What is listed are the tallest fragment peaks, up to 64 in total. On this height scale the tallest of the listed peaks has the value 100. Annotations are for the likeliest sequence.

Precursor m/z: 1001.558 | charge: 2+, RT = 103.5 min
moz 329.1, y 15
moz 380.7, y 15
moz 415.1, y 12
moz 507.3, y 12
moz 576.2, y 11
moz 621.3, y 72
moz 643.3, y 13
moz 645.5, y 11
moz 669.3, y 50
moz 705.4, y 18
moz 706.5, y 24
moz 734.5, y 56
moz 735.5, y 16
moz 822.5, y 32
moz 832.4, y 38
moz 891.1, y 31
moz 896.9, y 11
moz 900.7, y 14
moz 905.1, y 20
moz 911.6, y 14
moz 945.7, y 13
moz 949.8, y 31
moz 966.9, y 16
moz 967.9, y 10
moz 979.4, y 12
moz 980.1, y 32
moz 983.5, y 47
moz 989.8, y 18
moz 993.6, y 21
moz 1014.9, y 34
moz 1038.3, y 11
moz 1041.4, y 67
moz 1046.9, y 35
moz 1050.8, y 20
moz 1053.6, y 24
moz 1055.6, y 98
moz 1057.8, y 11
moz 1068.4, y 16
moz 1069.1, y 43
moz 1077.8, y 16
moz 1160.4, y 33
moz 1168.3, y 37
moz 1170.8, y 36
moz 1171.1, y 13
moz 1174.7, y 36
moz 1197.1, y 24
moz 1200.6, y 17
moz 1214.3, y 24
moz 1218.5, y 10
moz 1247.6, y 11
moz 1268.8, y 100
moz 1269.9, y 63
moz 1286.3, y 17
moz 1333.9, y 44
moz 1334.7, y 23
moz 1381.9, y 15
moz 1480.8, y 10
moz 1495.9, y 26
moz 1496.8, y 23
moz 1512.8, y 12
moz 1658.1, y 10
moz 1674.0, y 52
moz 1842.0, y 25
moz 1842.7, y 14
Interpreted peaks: 1268.8 y11 | 621.3 b3 | 1269.9 y11 isotope | 734.5 b4 | 1674.0 b12 | 669.3 y6 | 1333.9 b9 | 832.4 y7 | 1170.8 b8 | 1495.9 y13 | 706.5 a4 | 1334.7 b9 isotope | 1496.8 y13 isotope | 735.5 b4 isotope | 1381.9 y12 | 945.7 y8 | 507.3 b2 | 1057.8 b7
Possible sequences:
* (tmtpro)-MANIPLLLYPQDGPR [0.99]
PTMs: a TMTpro tag on the N-terminus; Molecular formula: C85[13C]7H149N21[15N]2O24S; Monoisotopic mass: 2001.1042 Da; Bond coverage: 7 of 14; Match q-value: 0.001; Order not shown by the fragments: M1-A2, P5-L7, P10-D12, G13-R15

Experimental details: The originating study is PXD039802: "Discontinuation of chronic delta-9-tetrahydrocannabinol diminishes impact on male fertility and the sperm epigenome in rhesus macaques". This one is from Macaca mulatta. Sample details: run type: fraction series; material: seminal fluid; mixed conditions: pre-THC, moderate THC, heavy THC and post-discontinuation samples plus pooled reference. Proteolysis: trypsin. Measurements were performed with Orbitrap Fusion as the instrument. Low-resolution MS/MS; allow 0.5 m/z on fragment masses.